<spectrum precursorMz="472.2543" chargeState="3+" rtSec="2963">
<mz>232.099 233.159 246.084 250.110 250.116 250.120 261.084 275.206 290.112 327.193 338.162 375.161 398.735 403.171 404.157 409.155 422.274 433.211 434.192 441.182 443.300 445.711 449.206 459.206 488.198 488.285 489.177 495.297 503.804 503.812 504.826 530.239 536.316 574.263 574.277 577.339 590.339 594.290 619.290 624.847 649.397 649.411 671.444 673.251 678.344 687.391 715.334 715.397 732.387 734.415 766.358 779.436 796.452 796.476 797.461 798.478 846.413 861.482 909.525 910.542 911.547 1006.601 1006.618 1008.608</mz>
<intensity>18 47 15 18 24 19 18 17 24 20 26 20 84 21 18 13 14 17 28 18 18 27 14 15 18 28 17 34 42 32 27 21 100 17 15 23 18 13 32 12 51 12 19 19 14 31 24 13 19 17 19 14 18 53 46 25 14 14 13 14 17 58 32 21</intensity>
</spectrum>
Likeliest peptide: MNYPLFINFKK
Confidence: secure, 99%
Modifications: none | Calculated mass: 1413.7479 Da | Bond coverage: 6 of 10 | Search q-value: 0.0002 | From protein: LURP-one-related family protein (NEF87_001768, A0ABY6HQ68) | Location: 1-11 | Protein's organism: Candidatus Lokiarchaeum
Fragment ions:
536.32,y4
398.74,y6^2+
1006.60,y8
796.48,y6
649.40,y5
503.80,y8^2+
495.30,y8-NH3^2+
619.29,b5
488.29,internal LFIN
766.36,b6
488.20,b4-H2O
489.18,b4-NH3
275.21,y2
779.44,y6-NH3
422.27,y3
409.16,b3

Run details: The material is from Candidatus Lokiarchaeum ossiferum. The protein sample was treated with trypsin for digestion. The peptides were measured on timsTOF HT.